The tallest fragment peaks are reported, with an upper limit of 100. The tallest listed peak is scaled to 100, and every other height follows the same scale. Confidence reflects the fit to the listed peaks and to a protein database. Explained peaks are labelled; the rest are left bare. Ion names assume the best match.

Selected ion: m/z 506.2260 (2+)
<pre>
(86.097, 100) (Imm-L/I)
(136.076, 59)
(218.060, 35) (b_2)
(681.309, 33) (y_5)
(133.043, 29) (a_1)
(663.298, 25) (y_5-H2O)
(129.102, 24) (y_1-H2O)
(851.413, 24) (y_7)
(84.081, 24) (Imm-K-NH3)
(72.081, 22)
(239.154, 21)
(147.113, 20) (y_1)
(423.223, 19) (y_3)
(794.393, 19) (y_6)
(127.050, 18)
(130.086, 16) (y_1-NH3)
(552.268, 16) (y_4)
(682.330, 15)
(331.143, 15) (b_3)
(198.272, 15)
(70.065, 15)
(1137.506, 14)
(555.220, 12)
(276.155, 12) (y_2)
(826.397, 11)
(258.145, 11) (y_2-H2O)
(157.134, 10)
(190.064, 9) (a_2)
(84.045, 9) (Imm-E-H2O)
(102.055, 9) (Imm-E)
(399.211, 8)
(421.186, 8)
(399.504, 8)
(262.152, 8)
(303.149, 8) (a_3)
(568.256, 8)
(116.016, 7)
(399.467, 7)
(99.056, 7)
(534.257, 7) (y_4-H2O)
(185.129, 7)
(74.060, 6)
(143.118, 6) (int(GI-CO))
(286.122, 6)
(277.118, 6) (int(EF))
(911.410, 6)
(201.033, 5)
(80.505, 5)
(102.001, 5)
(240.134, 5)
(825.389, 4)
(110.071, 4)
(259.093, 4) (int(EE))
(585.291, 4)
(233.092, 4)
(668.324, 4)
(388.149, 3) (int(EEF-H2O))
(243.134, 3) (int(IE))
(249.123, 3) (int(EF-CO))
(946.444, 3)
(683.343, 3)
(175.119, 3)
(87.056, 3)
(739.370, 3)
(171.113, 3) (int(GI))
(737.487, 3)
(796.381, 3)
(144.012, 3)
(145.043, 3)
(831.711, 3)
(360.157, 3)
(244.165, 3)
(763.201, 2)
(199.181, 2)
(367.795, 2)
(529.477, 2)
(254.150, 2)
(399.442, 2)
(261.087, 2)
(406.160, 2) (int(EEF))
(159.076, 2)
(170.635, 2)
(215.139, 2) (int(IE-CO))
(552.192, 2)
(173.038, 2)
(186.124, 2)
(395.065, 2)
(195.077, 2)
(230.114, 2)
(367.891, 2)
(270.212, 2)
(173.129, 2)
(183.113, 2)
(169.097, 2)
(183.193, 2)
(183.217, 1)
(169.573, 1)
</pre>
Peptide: C(+57.02)GIEEFEK
How sure: 99%
Modifications: carbamidomethylation on C1
Chemical formula: C43H66N10O16S
Matched intensity: 54%
Source protein: Glutathione transferase (G4M1D8)

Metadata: Organism of origin: Schistosoma mansoni. Recorded for this sample: material: esophageal fragment; time: adult, 45 days after mouse infection. Proteins were cut into peptides with trypsin.